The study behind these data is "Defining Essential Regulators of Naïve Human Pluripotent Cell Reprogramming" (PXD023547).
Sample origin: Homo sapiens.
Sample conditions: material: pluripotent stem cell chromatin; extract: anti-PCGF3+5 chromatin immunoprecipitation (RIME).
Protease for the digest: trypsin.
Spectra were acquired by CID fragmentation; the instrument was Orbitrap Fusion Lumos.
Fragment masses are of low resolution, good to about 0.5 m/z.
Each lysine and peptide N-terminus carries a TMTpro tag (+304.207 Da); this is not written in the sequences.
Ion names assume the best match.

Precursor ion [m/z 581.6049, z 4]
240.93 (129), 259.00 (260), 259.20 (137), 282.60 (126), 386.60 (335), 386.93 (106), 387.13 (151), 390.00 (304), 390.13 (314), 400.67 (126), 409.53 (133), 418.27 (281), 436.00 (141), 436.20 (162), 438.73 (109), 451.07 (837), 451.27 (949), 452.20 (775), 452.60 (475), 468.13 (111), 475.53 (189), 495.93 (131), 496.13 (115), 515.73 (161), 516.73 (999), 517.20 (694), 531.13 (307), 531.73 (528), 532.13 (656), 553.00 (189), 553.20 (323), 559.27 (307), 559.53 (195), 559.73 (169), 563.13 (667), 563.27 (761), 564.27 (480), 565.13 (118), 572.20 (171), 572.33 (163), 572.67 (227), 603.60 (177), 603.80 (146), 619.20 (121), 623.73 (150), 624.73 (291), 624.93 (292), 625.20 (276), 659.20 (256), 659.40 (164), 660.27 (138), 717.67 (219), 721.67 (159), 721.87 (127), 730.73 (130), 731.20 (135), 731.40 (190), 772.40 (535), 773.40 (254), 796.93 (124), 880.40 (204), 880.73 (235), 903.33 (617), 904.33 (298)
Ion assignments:
390.13  a1
418.27  b1
451.27  y1
531.13  b2
559.27  b8^2
603.80  y8^2
623.73  b9^2
659.40  y3-H2O
731.40  b4
796.93  y12^2
880.73  b14^2
Proposed peptides:
1. ILSISADIETIGEILK (high, 90%)
Molecular formula: C93[13C]14H185N19[15N]4O32
Calculated mass: 2322.3907 Da
Intensity explained: 17%
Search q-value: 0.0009
Source protein: Heterogeneous nuclear ribonucleoprotein K (HNRNPK, P61978)
Location: 87-102
Organism: Homo sapiens
Observed mass: 2322.390 Da